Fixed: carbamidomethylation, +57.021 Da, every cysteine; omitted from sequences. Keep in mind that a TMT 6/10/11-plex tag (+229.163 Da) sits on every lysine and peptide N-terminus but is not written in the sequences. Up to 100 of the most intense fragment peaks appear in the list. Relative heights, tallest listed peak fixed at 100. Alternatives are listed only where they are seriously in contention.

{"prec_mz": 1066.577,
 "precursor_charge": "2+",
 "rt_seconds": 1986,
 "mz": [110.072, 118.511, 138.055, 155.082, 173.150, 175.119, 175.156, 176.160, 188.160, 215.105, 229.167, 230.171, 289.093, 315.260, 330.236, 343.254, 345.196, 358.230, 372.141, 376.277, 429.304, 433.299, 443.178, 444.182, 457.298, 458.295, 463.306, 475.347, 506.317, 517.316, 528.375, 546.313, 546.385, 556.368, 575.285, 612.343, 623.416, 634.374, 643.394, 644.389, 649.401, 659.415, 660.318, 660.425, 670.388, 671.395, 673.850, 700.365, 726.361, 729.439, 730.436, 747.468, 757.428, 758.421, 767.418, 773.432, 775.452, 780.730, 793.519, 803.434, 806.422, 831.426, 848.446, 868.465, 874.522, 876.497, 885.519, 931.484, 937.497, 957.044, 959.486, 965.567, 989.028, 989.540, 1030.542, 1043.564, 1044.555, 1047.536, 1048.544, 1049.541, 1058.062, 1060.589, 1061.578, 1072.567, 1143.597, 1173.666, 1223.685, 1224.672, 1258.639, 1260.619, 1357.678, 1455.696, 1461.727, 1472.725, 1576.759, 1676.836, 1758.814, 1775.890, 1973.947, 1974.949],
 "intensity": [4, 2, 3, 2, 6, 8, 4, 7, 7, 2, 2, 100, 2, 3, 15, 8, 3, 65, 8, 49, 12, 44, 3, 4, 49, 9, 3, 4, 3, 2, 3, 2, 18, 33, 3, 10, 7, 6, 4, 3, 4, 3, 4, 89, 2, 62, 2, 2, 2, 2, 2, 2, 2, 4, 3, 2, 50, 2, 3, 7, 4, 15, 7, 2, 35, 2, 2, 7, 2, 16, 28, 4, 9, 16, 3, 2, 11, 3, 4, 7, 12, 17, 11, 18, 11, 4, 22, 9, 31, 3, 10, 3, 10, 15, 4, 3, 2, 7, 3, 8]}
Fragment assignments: y1 = 376.277; y2 = 433.299; y3 = 546.385; y4 = 660.425; y5 = 775.452; y6 = 874.522; y7 = 989.540; y8 = 1060.589; y9 = 1173.666; b1 = 358.230; b2 = 457.298; b3 = 556.368; b4 = 671.395; b5 = 831.426; b6 = 959.486; b7 = 1072.567; b8 = 1143.597; b9 = 1258.639; b11 = 1472.725; y4-17 = 643.394; y5-17 = 758.421; y8-17 = 1043.564; b11-17 = 1455.696; a1 = 330.236; a2 = 429.304; a3 = 528.375; a5 = 803.434; a6 = 931.484; p-17^2 = 1058.062; internal VD = 215.105; whole tag = 230.171
Leading candidate: QVVDCQLADVN[Deamidated]NIGK [0.99]
Modified residues: deamidation on N11; Matched intensity: 71%; Cleavages seen: 14 of 14; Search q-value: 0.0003; Species: Homo sapiens; Observed mass: 2131.139 Da

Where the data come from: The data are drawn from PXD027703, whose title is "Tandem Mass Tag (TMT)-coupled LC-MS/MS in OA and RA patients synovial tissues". This one is from Homo sapiens. Conditions of this sample: run type: fraction series; material: synovial tissue; mixed groups: rheumatoid arthritis pools and osteoarthritis pools; extract: high pH reversed-phase peptide fraction. The protein sample was treated with trypsin for digestion. Tandem mass spectra were obtained on Q Exactive by means of HCD fragmentation.